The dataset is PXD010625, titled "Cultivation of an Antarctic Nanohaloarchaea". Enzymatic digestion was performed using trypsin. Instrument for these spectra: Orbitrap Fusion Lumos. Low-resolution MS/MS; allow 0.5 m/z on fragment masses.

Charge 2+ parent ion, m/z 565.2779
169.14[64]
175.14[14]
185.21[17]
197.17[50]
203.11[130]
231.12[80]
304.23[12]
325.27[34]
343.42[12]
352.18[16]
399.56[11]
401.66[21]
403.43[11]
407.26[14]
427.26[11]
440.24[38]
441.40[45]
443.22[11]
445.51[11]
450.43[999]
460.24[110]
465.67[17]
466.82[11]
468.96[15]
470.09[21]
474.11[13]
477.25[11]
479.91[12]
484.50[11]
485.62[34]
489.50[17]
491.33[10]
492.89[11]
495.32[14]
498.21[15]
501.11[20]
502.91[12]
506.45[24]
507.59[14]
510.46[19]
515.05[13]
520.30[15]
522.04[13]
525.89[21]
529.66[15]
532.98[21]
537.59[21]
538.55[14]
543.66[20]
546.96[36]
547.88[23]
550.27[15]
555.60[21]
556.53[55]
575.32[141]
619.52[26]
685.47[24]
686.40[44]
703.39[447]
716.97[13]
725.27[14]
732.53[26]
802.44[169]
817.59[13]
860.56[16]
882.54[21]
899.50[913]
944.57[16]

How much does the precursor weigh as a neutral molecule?
1128.541 Da; that is (m/z − 1.00728) times 2.

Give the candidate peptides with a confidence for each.
TEPVQDGVER
Estimated confidence: 99%
Competing matches: none in contention

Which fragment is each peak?
203.11 -> a2; 231.12 -> b2; 401.66 -> y7(2+); 450.43 -> y8(2+); 460.24 -> y4; 556.53 -> precursor-18(2+); 575.32 -> y5; 685.47 -> y6-18; 686.40 -> y6-17; 703.39 -> y6; 802.44 -> y7; 882.54 -> y8-17; 899.50 -> y8

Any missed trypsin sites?
Missed sites: 0.

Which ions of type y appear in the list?
y4, y5, y6, y7 and y8.

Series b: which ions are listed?
b2.